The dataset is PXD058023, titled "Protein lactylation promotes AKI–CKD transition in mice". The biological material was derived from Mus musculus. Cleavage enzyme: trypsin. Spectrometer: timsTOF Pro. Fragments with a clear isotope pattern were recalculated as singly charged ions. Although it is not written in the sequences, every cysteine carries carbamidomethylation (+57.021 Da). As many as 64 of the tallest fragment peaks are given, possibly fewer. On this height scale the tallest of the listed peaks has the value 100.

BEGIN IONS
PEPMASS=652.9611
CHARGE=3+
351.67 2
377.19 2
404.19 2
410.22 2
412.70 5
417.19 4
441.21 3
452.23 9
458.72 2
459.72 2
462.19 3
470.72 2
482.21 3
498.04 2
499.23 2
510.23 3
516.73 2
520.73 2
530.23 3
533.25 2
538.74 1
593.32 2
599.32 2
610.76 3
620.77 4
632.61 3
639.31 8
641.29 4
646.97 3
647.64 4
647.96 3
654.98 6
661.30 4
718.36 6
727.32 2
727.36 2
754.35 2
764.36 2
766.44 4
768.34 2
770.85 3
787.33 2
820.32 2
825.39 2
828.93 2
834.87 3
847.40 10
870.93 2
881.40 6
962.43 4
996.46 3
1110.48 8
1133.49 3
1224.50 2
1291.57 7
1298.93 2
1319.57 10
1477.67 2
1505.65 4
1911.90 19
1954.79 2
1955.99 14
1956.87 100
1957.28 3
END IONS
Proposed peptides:
  KQCSK(hib)EDGGGWWYNR | fairly high
Modifications: hydroxyisobutyrylation on K5
Molecular formula: C85H121N25O27S
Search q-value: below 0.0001
Source protein: Fibrinogen beta chain (Fgb, Q8K0E8)
Precursor neutral mass: 1955.861 Da
Order not shown by the fragments: K1-C3, N14-R15
Ion assignments:
m/z 452.23: y3
m/z 412.70: y5^2
m/z 881.40: y6
m/z 441.21: y6^2
m/z 1110.48: y9
m/z 727.32: y11^2
m/z 770.85: y12^2
m/z 417.19: b3
m/z 718.36: b5
m/z 847.40: b6
m/z 962.43: b7
m/z 510.23: b8^2
m/z 538.74: b9^2
m/z 1133.49: b10
m/z 1319.57: b11
m/z 1505.65: b12
m/z 834.87: b13^2
m/z 530.23: b9-NH3^2
m/z 1291.57: a11
m/z 1956.87: precursor